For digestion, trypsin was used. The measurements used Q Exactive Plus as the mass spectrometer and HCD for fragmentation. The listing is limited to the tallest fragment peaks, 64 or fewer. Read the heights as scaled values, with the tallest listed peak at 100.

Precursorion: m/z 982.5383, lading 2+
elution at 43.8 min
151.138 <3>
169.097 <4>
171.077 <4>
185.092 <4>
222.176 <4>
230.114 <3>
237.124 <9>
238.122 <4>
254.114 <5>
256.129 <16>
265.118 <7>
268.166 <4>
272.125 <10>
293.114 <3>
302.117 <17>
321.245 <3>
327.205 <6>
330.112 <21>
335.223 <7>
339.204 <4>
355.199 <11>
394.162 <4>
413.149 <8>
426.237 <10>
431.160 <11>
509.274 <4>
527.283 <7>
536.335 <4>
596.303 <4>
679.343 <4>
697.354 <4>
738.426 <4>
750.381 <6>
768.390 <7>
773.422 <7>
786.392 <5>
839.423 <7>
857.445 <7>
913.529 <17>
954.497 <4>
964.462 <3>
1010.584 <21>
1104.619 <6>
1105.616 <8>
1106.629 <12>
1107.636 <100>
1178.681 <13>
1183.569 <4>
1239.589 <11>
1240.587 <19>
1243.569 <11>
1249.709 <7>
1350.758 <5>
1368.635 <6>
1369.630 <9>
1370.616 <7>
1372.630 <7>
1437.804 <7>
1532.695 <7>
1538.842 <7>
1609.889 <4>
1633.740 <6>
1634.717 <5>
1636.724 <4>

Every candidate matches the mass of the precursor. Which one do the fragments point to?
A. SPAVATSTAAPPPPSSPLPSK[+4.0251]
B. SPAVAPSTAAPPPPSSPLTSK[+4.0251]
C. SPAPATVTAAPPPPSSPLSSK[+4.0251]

A: SPAVATSTAAPPPPSSPLPSK[+4.0251]. Tally of matched b and y ions: 19 for A, 7 for B and 3 for C.

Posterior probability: 99%
Assigned peaks:
| m/z | ion |
|---|---|
| 1107.64 | y11 |
| 1010.58 | y10 |
| 913.53 | y9 |
| 256.13 | b3 |
| 1178.68 | y12 |
| 355.20 | b4 |
| 426.24 | b5 |
| 272.13 | int. PSS |
| 839.42 | b10-H2O |
| 1249.71 | y13 |
| 335.22 | y3 |
| 1437.80 | y15 |
| 1538.84 | y16 |
| 768.39 | b9-H2O |
| 857.45 | b10 |
| 527.28 | b6 |
| 327.21 | a4 |
| 254.11 | int. PSS-H2O |
| 1350.76 | y14 |
| 786.39 | b9 |
| 268.17 | int. PAV |
| 954.50 | b11 |
| 697.35 | b8-H2O |
| 509.27 | b6-H2O |
| 185.09 | b2 |
| 1609.89 | y17 |
| 596.30 | b7-H2O |
| 339.20 | int. PAVA |
| 238.12 | b3-H2O |
| 169.10 | int. PA |
| 151.14 | y1 |